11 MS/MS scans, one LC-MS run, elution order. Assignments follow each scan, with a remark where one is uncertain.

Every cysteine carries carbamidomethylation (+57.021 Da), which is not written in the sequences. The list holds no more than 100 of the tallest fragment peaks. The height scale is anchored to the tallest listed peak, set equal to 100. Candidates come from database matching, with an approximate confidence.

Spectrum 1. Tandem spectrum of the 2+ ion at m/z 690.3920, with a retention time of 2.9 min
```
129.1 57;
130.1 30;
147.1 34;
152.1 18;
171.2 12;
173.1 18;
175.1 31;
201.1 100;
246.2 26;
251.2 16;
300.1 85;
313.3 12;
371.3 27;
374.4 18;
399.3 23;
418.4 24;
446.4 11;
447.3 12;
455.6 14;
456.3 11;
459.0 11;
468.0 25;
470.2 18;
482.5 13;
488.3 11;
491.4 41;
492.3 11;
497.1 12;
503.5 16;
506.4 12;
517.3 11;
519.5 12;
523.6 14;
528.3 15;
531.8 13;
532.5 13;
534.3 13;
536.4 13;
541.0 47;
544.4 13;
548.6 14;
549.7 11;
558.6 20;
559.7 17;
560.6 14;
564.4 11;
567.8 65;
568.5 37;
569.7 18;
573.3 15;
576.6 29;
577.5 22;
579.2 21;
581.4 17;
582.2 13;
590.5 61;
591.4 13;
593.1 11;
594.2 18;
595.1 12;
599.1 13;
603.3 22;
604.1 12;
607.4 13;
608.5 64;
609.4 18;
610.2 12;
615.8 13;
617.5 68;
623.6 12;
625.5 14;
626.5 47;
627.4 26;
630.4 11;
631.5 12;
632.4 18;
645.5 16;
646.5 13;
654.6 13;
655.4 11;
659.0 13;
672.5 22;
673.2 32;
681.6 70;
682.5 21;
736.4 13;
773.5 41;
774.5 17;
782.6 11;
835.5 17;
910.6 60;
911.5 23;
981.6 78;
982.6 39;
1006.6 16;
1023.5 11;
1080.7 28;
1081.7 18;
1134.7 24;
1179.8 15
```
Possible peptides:
- AEVVAHGRGEKVK | 99%
Elemental formula: C59H102N20O18 | Cleavages seen: 8 of 12 | Species: Escherichia coli
Peak identities: 201.1 [b2], 300.1 [b3], 981.6 [y9], 681.6 [precursor-H2O++], 617.5 [b12++], 590.5 [y11++], 910.6 [y8], 129.1 [y1-H2O], 541.0 [y10++], 491.4 [y9++], 773.5 [y7], 982.6 [y9 iso1], 147.1 [y1], 1080.7 [y10], 371.3 [a4], 246.2 [y2], 1134.7 [b11], 399.3 [b4], 911.5 [y8 iso1], 1081.7 [y10 iso1], 173.1 [a2], 470.2 [b5], 374.4 [y3], 774.5 [y7 iso1], 1006.6 [b10], 1179.8 [y11], 607.4 [b6]

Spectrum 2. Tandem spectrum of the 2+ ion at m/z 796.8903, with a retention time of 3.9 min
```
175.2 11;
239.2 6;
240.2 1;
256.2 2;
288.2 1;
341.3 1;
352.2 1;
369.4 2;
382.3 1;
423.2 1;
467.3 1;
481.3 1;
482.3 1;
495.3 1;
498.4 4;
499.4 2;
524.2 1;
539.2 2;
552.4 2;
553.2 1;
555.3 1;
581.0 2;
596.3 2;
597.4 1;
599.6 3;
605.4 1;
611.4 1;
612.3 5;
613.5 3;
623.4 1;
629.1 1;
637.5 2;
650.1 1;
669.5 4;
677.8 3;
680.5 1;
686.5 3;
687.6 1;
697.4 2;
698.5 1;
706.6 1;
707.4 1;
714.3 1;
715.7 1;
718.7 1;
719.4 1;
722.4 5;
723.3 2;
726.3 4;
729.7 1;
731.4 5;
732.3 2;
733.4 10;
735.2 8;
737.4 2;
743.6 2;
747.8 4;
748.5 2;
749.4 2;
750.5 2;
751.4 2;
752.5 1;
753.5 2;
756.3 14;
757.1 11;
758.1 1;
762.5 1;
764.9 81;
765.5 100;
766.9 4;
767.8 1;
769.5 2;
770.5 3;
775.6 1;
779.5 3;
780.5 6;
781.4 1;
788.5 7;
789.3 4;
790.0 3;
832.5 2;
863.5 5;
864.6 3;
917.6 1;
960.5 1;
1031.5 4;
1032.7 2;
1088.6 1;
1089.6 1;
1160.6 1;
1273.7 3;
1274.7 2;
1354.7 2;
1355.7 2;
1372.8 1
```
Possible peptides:
- VRIEAQM(+15.99)HGGGHER | 90%
Elemental formula: C64H105N25O21S | Cleavages seen: 5 of 13 | Species: Escherichia coli
Peak identities: 175.2 [y1], 239.2 [b2-NH3], 612.3 [y6], 731.4 [y7-H2O], 749.4 [y7], 552.4 [b5-NH3], 256.2 [b2], 697.4 [b6], 732.3 [y7-H2O iso1], 750.5 [y7 iso1]

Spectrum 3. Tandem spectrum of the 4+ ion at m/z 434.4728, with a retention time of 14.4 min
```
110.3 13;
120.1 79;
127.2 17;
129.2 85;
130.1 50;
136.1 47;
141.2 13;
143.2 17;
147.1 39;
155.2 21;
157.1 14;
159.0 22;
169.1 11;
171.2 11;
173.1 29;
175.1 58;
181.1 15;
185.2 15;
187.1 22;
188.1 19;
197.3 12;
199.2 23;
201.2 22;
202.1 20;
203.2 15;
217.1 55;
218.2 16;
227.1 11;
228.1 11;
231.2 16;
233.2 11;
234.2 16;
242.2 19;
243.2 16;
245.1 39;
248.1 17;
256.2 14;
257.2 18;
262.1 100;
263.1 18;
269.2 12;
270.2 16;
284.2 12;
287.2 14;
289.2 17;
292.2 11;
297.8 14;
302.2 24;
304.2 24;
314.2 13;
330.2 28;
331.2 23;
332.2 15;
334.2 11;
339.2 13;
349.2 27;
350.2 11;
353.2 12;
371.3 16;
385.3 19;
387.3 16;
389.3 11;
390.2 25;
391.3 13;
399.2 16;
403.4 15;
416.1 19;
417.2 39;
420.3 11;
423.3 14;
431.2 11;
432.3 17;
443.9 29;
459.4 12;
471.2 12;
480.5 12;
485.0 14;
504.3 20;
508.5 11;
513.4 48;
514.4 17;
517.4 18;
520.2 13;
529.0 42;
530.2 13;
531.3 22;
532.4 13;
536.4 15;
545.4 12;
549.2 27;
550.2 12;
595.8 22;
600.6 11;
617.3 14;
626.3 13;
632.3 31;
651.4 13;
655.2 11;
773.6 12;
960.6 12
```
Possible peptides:
- APWFHHQEGKDIAAK | 99%
Elemental formula: C80H115N23O21 | Cleavages seen: 5 of 14 | Species: Escherichia coli
Peak identities: 129.2 [y1-H2O], 120.1 [Imm-F], 147.1 [y1], 159.0 [Imm-W], 517.4 [y5 or b8++], 289.2 [y3], 617.3 [y11++], 480.5 [y9++], 169.1 [b2]

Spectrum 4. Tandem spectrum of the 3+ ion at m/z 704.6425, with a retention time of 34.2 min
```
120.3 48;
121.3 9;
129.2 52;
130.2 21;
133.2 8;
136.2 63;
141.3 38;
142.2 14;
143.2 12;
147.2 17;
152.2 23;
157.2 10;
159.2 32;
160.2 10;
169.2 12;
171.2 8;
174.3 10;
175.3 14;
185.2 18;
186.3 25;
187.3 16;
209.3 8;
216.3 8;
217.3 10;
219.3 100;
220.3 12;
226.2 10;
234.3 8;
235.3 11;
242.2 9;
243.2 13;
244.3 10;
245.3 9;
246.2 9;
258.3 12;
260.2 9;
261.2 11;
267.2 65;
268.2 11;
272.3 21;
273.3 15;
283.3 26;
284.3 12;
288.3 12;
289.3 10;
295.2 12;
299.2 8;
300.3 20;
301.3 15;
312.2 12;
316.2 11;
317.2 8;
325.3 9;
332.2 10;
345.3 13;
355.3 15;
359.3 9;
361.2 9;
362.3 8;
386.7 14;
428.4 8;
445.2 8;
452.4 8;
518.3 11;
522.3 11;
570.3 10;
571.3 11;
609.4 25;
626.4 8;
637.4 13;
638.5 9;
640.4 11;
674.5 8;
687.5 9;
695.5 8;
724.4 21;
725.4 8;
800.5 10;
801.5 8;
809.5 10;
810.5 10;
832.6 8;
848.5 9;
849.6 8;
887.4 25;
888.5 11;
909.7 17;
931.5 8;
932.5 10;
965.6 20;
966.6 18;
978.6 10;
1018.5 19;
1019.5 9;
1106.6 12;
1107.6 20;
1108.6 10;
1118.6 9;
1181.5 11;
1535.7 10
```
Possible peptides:
- YMPGKPAWYMYDSCQSK | 99%
Elemental formula: C95H134N22O27S3 | Cleavages seen: 12 of 16 | Species: Escherichia coli
Peak identities: 267.2 [a2], 136.2 [Imm-Y], 129.2 [y1-H2O], 159.2 [Imm-W], 609.4 [y5], 887.4 [y7], 724.4 [y6], 1018.5 [y8], 909.7 [y15++], 147.2 [y1], 345.3 [y3-NH3], 295.2 [b2], 1181.5 [y9], 888.5 [y7 iso1], 522.3 [y4], 1535.7 [y12], 1019.5 [y8 iso1], 931.5 [b8], 674.5 [b6], 832.6 [y13++], 725.4 [y6 iso1], 234.3 [y2]

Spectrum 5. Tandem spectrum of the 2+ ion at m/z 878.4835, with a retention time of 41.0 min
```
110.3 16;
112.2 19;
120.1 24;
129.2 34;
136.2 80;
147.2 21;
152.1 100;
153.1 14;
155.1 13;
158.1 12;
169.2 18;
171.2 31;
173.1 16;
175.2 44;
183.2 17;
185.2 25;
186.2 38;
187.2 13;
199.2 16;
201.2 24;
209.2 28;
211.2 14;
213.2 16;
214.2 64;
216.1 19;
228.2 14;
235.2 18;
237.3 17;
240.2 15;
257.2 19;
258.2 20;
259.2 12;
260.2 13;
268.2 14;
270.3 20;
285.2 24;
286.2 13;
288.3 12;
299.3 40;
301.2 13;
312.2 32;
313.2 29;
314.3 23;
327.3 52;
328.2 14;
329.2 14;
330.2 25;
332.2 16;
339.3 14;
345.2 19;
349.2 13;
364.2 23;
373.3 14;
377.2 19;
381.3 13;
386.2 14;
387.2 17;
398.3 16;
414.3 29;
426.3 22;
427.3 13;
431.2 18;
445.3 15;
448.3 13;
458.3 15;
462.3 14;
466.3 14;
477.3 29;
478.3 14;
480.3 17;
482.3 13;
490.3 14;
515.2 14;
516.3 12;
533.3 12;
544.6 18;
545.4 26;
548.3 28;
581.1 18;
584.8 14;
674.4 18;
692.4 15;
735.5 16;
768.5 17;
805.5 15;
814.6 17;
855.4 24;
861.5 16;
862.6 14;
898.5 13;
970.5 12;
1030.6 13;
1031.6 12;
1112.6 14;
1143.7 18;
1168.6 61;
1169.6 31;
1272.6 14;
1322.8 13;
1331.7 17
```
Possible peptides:
- NAAEQVLAALHSHPLGK | 50%
Peak identities: 299.3 [y3-H2O], 186.2 [b2], 129.2 [y1-H2O], 414.3 [y4], 147.2 [y1], 257.2 [b3], 1143.7 [y11], 169.2 [b2-NH3], 480.3 [y9++], 240.2 [b3-NH3], 386.2 [b4], 1030.6 [y10], 533.3 [y5-H2O], 158.1 [a2]

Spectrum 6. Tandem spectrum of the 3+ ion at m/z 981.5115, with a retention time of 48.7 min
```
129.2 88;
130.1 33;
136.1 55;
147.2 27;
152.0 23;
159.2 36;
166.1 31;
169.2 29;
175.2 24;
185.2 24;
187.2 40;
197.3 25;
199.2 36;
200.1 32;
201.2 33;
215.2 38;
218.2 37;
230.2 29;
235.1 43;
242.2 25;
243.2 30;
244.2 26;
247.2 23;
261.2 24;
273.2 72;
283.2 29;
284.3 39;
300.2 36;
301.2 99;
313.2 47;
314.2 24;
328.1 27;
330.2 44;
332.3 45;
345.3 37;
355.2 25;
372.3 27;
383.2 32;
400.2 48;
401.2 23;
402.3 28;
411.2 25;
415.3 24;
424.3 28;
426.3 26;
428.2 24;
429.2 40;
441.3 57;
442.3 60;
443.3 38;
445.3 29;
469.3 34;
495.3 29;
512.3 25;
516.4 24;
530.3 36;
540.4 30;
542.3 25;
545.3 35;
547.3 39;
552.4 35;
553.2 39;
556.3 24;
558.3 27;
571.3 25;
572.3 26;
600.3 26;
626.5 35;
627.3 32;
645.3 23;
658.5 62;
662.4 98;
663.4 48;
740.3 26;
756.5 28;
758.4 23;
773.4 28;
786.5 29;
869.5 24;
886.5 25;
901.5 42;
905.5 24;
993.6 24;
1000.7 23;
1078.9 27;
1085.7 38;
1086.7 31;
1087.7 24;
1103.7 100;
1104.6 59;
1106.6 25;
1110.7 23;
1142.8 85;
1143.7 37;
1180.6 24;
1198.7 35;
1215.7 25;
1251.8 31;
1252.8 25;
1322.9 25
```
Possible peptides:
- LAKQPMAESELLQGTLEPTNEPYAIAK | 99%
Elemental formula: C130H212N32O43S | Cleavages seen: 12 of 26 | Species: Escherichia coli
Peak identities: 1103.7 [y10], 662.4 [y6], 129.2 [y1-H2O], 1104.6 [y10 iso1], 441.3 [b4], 136.1 [Imm-Y], 663.4 [y6 iso1], 313.2 [b3], 547.3 [y5-H2O], 218.2 [y2], 1198.7 [b11], 1251.8 [y23++], 283.2 [y5++], 402.3 [y4], 424.3 [b4-NH3], 147.2 [y1], 869.5 [b8], 185.2 [b2], 905.5 [y8], 1180.6 [b11-H2O or b22-H2O++]

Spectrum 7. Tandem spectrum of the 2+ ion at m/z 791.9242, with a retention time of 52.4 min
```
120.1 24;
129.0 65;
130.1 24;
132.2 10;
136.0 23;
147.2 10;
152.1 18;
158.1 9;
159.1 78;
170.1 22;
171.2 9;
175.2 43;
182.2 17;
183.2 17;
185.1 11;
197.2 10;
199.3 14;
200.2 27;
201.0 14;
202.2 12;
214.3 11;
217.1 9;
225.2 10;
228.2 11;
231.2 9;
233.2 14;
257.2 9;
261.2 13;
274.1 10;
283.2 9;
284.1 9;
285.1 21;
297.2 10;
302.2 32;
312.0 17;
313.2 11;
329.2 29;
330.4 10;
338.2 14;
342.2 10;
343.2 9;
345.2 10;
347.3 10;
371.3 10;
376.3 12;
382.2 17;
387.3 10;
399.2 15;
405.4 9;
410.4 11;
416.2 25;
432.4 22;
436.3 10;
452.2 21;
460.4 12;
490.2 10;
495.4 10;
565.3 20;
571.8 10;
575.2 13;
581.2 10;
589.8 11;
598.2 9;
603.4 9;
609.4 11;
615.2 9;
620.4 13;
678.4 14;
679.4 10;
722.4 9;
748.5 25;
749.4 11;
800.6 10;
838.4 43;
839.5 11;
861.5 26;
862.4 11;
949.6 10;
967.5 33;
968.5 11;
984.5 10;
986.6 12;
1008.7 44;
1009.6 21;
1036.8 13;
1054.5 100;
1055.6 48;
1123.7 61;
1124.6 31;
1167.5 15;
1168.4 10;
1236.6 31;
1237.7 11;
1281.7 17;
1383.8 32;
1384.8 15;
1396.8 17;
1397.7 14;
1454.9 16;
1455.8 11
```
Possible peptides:
- KAFIDFLQNTVMR | 98%
Elemental formula: C72H115N19O19S | Cleavages seen: 10 of 12 | Species: Escherichia coli
Peak identities: 1123.7 [y9], 1008.7 [y8], 175.2 [y1], 1383.8 [y11], 1124.6 [y9 iso1], 1236.6 [y10], 329.2 [b3-H2O], 200.2 [b2], 861.5 [y7], 748.5 [y6], 120.1 [Imm-F], 432.4 [a4], 1009.6 [y8 iso1], 182.2 [b2-H2O], 1454.9 [y12], 1384.8 [y11 iso1], 620.4 [y5], 460.4 [b4], 862.4 [y7 iso1], 1455.8 [y12 iso1], 749.4 [y6 iso1], 1237.7 [y10 iso1], 347.3 [b3], 387.3 [y3-H2O], 405.4 [y3], 158.1 [y1-NH3], 603.4 [y5-NH3], 722.4 [b6]

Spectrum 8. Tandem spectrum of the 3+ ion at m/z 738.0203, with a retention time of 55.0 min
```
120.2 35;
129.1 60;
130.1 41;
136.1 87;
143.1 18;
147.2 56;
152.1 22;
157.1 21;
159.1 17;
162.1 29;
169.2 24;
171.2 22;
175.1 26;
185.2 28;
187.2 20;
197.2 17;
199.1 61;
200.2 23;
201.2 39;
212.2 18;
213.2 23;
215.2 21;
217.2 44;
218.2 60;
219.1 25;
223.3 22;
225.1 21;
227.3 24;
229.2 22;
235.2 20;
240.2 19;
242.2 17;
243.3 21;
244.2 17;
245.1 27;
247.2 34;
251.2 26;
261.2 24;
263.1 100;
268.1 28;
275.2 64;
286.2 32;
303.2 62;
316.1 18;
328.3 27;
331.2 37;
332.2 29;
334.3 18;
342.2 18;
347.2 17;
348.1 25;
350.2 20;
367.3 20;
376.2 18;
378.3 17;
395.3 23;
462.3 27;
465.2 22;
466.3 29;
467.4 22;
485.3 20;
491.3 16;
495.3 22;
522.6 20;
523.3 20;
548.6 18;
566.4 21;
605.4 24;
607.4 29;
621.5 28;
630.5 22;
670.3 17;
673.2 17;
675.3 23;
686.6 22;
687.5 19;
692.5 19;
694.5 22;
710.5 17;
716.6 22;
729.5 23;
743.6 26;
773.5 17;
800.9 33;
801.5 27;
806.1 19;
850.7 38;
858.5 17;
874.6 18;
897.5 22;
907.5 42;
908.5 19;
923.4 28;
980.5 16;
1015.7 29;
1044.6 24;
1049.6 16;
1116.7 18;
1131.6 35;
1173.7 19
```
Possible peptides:
- M(+15.99)DSYVDLLQSHGGSMIMLAK | 99%
Elemental formula: C94H154N24O31S3 | Cleavages seen: 14 of 19 | Species: Escherichia coli
Peak identities: 263.1 [b2], 136.1 [Imm-Y], 218.2 [y2], 129.1 [y1-H2O], 147.2 [y1], 907.5 [y9], 201.2 [y2-NH3], 850.7 [y16++], 331.2 [y3], 1131.6 [y11], 120.2 [a1], 800.9 [y15++], 245.1 [b2-H2O], 462.3 [y4], 743.6 [y14++], 1044.6 [y10], 630.5 [y12++], 566.4 [y11++], 350.2 [b3], 908.5 [y9 iso1], 710.5 [b13++]

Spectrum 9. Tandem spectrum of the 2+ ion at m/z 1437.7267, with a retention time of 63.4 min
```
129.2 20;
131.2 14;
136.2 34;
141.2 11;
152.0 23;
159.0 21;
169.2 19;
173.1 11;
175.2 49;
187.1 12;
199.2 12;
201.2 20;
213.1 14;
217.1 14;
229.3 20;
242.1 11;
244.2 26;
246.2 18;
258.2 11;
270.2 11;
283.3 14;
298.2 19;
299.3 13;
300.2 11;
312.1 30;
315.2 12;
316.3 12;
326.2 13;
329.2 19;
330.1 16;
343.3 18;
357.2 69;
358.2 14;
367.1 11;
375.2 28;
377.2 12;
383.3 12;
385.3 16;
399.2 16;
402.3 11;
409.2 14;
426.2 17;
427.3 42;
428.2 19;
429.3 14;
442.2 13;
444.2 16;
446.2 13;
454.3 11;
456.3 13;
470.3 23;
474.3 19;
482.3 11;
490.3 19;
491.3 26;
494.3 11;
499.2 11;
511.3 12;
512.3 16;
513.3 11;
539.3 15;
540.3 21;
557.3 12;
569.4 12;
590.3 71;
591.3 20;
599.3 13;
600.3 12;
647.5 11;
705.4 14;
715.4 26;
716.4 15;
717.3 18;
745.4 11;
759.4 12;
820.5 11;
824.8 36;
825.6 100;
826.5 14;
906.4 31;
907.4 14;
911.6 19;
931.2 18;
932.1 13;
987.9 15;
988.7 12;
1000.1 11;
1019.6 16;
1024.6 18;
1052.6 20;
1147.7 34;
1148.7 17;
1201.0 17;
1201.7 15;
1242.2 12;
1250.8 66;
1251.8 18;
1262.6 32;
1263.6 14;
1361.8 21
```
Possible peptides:
- IDQLSSDVQTLNAKVDQLSNDVNAMR | 90%
Elemental formula: C118H200N36O45S | Cleavages seen: 16 of 25 | Species: Escherichia coli
Peak identities: 590.3 [y5], 357.2 [b3], 1250.8 [y23-H2O++], 175.2 [y1], 1147.7 [y10], 1262.6 [y11], 906.4 [y8], 491.3 [y4], 470.3 [b4], 540.3 [b5-NH3], 1361.8 [y12], 229.3 [b2], 591.3 [y5 iso1], 201.2 [a2], 329.2 [a3], 474.3 [y4-NH3], 1148.7 [y10 iso1], 1019.6 [y9], 539.3 [b5-H2O], 907.4 [y8 iso1], 705.4 [y6], 1263.6 [y11 iso1], 358.2 [b3 iso1], 442.2 [a4], 557.3 [b5], 377.2 [y3], 759.4 [b7], 745.4 [y13++]

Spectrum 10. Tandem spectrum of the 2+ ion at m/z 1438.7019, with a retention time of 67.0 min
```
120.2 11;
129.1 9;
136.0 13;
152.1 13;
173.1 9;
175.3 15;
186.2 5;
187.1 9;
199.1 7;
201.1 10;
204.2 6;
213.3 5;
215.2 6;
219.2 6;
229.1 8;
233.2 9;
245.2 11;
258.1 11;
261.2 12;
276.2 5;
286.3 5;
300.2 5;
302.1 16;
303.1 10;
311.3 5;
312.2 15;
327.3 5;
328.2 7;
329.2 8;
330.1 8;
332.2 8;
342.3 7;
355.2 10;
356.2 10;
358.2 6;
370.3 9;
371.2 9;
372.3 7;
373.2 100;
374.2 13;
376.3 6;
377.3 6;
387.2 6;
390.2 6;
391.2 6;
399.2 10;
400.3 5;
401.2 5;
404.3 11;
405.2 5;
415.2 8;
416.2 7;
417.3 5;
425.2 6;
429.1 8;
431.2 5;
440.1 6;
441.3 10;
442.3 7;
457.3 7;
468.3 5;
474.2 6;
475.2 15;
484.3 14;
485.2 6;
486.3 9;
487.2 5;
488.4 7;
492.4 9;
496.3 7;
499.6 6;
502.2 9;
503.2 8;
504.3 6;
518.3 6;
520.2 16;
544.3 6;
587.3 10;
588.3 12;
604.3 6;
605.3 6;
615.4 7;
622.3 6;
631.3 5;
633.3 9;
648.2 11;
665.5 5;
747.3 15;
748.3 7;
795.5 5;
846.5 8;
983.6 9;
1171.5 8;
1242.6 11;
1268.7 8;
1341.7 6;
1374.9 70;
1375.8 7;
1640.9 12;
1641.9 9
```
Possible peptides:
- DGEAFLFGANITPMAVASTHVVCDPTR | 90%
Elemental formula: C125H194N34O40S2 | Cleavages seen: 16 of 26 | Species: Escherichia coli
Peak identities: 373.2 [y3], 520.2 [b5], 302.1 [b3], 747.3 [y6], 175.3 [y1], 374.2 [y3 iso1], 1640.9 [y15], 120.2 [Imm-F], 258.1 [y2-H2O], 648.2 [y5], 1242.6 [y11], 356.2 [y3-NH3], 355.2 [y3-H2O or b4-H2O], 1641.9 [y15 iso1], 173.1 [b2], 633.3 [b6], 983.6 [y8], 502.2 [b5-H2O], 846.5 [y7], 1171.5 [y10], 615.4 [b6-H2O], 488.4 [y4], 748.3 [y6 iso1], 1341.7 [y12], 276.2 [y2], 631.3 [y5-NH3]

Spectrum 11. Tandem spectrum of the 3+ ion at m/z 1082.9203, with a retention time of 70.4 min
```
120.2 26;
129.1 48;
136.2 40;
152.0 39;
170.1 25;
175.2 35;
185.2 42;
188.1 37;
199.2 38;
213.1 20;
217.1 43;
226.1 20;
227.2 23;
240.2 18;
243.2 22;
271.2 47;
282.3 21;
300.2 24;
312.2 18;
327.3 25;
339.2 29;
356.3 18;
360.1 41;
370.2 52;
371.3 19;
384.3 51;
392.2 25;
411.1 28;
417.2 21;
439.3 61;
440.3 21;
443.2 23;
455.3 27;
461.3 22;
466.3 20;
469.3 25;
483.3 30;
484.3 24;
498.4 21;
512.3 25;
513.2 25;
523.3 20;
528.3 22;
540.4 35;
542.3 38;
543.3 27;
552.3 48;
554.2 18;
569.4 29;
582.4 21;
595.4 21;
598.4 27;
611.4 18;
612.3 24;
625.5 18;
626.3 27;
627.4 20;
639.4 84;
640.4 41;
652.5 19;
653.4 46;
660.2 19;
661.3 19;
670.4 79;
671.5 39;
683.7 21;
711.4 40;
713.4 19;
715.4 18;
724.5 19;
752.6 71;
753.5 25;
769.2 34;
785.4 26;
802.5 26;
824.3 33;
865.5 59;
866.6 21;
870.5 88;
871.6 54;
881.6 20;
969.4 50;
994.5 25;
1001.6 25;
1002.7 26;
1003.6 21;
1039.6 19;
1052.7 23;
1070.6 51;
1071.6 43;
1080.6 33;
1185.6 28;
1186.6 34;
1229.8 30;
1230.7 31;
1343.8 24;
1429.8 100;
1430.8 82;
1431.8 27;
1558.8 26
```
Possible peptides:
- VINGVVELPKDQAVLIEPFDTVTVQGFYR | 99%
Elemental formula: C150H236N36O44 | Cleavages seen: 17 of 28 | Species: Escherichia coli
Peak identities: 1429.8 [y12], 870.5 [y7], 1430.8 [y12 iso1], 670.4 [y5], 871.6 [y7 iso1], 384.3 [b4], 1070.6 [y9], 969.4 [y8], 1071.6 [y9 iso1], 185.2 [a2], 136.2 [Imm-Y], 711.4 [b7], 671.5 [y5 iso1], 542.3 [y4], 175.2 [y1], 769.2 [y6], 483.3 [b5], 1185.6 [y10], 455.3 [a5], 120.2 [Imm-F], 1558.8 [y13], 327.3 [b3], 1052.7 [y9-H2O], 243.2 [y3++], 582.4 [b6], 466.3 [b5-NH3], 213.1 [b2], 356.3 [a4 or b7++], 715.4 [y12++]

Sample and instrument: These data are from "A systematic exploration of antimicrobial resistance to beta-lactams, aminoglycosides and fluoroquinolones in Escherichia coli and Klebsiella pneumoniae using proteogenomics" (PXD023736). The sample was sourced from Escherichia coli. Sample details: material: cell pellet; medium: Mueller-Hinton II broth; time: overnight culture. The protease here was trypsin. Fragmentation by HCD; spectra measured on Orbitrap Fusion Lumos. Fragment tolerance: 0.5 m/z.